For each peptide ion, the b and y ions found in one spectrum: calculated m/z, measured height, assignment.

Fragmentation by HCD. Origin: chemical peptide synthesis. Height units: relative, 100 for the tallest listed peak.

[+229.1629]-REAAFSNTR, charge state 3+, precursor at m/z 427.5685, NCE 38
175.119 86 y1
193.639 32 b1^2+
258.161 28 b2^2+
276.167 13 y2
293.679 18 b3^2+
329.198 19 b4^2+
390.210 21 y3
402.732 25 b5^2+
446.248 37 b6^2+
477.242 100 y4
503.269 49 b7^2+
553.793 18 b8^2+
586.351 6 b3
624.310 68 y5
657.388 7 b4
695.347 24 y6
766.384 18 y7
891.489 5 b6
895.427 10 y8

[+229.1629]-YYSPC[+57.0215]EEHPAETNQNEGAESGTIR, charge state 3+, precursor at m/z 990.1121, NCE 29
175.119 14 y1
393.234 11 b1
533.304 18 y5
556.297 10 b2
643.329 35 b3
648.282 56 b8^2+
662.347 8 y6
696.808 12 b9^2+
732.327 22 b10^2+
733.384 6 y7
790.405 28 y8
796.848 29 b11^2+
837.390 36 y16^2+
847.372 6 b12^2+
900.412 12 b5
904.393 7 b13^2+
905.919 7 y17^2+
919.448 14 y9
1025.444 4 b15^2+
1029.455 32 b6
1033.491 24 y10
1089.965 5 b16^2+
1118.476 4 b17^2+
1158.497 100 b7
1161.549 15 y11
1163.504 11 y21^2+
1275.592 24 y12
1295.556 49 b8
1376.640 25 y13
1505.683 23 y14
1576.720 12 y15
1673.773 74 y16

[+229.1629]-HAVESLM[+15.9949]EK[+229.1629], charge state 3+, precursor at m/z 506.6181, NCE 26
219.637 2 b2^2+
269.171 11 b3^2+
326.681 58 y3^2+
333.692 35 b4^2+
367.229 5 b1
376.276 52 y1
377.208 79 b5^2+
383.223 27 y4^2+
426.739 7 y5^2+
433.750 16 b6^2+
438.266 14 b2
491.260 5 y6^2+
505.318 100 y2
507.268 90 b7^2+
537.335 25 b3
571.789 9 b8^2+
652.354 98 y3
666.377 35 b4
753.409 45 b5
765.438 8 y4
852.470 8 y5
866.493 26 b6
981.512 3 y6

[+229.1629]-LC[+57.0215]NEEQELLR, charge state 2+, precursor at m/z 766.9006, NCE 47
175.119 100 y1
288.203 14 y2
343.254 46 b1
401.287 23 y3
503.285 35 b2
530.330 6 y4
617.328 38 b3
658.388 11 y5
746.370 50 b4
787.431 9 y6
875.413 37 b5
916.473 2 y7
1003.472 14 b6
1030.516 2 y8
1132.514 5 b7
1190.547 3 y9